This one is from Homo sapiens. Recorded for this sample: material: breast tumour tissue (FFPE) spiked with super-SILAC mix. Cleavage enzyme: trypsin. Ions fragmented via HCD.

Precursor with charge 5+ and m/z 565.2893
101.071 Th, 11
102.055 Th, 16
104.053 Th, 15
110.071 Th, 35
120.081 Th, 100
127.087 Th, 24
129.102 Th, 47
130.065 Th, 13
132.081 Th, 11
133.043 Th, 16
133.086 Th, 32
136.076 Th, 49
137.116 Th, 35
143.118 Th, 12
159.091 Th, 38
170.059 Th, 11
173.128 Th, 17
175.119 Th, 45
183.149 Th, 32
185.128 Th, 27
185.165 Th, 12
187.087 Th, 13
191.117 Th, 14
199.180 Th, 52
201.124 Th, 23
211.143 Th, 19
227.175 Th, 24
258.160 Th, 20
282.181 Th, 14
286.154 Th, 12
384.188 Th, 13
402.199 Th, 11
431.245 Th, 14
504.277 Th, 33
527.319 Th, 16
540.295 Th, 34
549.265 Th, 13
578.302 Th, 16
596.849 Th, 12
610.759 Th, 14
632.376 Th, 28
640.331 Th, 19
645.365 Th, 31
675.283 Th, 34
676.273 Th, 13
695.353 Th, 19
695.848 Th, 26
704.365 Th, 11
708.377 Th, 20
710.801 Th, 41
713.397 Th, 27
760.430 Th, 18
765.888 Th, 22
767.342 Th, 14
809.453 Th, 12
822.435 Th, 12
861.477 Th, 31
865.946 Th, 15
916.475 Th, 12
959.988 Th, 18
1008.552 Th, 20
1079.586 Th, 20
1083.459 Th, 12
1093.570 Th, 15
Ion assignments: 175.119 is y1 +R; 504.277 is y4 +TID; 632.376 is y5 +K; 760.430 is y6 +Q; 861.477 is y7 +T; 431.245 is y7^2+; 1008.552 is y8 +F; 1079.586 is y9 +A; 540.295 is y9^2+; 645.365 is y11^2+ +PL; 402.199 is b4; 549.265 is b5 +F; 1083.459 is b10; 610.759 is b11^2+ +H; 675.283 is b12^2+ +E; 710.801 is b13^2+ +A; 767.342 is b14^2+ +L; 384.188 is b4-H2O; 183.149 is int LP-CO; 185.128 is int AL; 211.143 is int LP; 282.181 is int ALP; 101.071 is imm. Q; 102.055 is imm. E; 104.053 is imm. M; 110.071 is imm. H; 120.081 is imm. F; 133.043 is imm. C(cam)
Plausible peptides:
* KGDTFSC(cam)MVGHEALPLAFTQKTIDR, confident
Molecular formula: C123H196N34O38S2; Precursor mass error: +7.4 ppm; Backbone bonds with an ion: 14 of 24; Source protein: Immunoglobulin heavy constant alpha 1 (IGHA1, P01876); Protein positions: 307-331; Species: Homo sapiens; Order not shown by the fragments: K1-T4, S6-G10, P15-L16, T22-D24